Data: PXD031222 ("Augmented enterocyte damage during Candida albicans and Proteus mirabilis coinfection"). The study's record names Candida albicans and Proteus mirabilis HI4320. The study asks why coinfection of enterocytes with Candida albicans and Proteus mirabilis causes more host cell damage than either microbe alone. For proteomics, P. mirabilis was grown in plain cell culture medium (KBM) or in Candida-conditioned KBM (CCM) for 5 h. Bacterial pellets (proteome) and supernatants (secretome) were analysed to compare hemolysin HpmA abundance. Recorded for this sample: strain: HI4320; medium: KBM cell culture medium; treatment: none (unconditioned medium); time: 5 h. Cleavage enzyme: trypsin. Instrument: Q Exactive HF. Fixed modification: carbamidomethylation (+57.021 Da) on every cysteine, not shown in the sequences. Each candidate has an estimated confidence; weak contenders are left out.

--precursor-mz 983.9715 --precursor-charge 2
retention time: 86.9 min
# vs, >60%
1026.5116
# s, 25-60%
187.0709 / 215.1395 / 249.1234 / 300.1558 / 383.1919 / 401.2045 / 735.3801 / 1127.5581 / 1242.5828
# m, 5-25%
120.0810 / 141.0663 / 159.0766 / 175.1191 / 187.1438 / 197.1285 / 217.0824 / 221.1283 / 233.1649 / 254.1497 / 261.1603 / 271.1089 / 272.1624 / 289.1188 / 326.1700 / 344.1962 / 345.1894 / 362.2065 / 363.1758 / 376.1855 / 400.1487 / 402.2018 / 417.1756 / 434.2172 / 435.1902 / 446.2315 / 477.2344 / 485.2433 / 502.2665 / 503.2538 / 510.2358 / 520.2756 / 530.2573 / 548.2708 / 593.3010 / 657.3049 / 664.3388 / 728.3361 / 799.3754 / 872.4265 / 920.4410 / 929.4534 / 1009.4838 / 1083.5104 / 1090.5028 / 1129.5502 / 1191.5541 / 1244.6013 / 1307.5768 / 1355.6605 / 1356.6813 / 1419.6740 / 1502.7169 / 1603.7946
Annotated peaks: 175.1191 is y1 | 510.2358 is y4 | 657.3049 is y5 | 728.3361 is y6 | 799.3754 is y7 | 1090.5028 is y10 | 1191.5541 is y11 | 1419.6740 is y13 | 187.0709 is b2 | 300.1558 is b3 | 401.2045 is b4 | 548.2708 is b5 | 345.1894 is y3-CH4SO | 593.3010 is y5-CH4SO | 664.3388 is y6-CH4SO | 735.3801 is y7-CH4SO | 929.4534 is y9-CH4SO | 1026.5116 is y10-CH4SO | 1127.5581 is y11-CH4SO | 1242.5828 is y12-CH4SO | 1603.7946 is y15-CH4SO | 383.1919 is b4-H2O | 530.2573 is b5-H2O | 159.0766 is a2 | 272.1624 is a3 | 520.2756 is a5 | 344.1962 is internal ITF-H2O | 362.2065 is internal ITF | 363.1758 is internal PGHA | 376.1855 is internal FLD | 434.2172 is internal PGHAA | 477.2344 is internal TFLD | 120.0810 is immonium F
Suggested sequence: GEITFLDTPGHAAFTSM[Oxidation]R [0.99]
Elemental formula: C86H131N23O28S | Explained intensity: 63% | Backbone bonds with an ion: 11 of 17 | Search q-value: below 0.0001 | Species: Proteus mirabilis | Precursor neutral mass: 1965.928 Da | Stretches of unproven order: G1-E2, L6-D7, P9-H11, T15-M17